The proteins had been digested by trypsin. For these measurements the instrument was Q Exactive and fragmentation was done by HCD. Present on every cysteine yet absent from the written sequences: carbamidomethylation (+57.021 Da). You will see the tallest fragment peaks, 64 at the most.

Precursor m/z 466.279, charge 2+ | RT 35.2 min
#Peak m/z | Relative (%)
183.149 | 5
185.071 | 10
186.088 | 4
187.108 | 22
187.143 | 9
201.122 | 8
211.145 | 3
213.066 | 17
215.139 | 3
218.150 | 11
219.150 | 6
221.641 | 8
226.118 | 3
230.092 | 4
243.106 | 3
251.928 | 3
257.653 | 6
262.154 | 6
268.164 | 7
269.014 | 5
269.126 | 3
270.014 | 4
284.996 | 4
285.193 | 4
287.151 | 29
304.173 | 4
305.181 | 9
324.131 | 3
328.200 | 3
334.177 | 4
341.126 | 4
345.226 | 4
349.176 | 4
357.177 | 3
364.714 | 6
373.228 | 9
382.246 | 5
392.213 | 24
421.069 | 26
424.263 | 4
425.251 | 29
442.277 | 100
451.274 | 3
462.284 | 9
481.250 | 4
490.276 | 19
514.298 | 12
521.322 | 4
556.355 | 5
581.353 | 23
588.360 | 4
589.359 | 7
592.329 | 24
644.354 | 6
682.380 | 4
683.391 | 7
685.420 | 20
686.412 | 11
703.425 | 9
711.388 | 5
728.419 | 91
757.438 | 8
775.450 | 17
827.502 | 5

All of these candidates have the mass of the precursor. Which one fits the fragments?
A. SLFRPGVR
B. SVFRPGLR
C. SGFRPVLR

Option B, SVFRPGLR. Matched b and y ions: 2 for A, 9 for B and 2 for C.

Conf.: high
Marked peaks:
y3: 345.226
y4: 442.277
y4++: 221.641
y6++: 373.228
b2: 187.108
b3: 334.177
b4: 490.276
b6: 644.354
b7: 757.438
y3-NH3: 328.200
y4-NH3: 425.251
y5-NH3: 581.353
y6-NH3: 728.419
y6-NH3++: 364.714
a4: 462.284
internal PGL: 268.164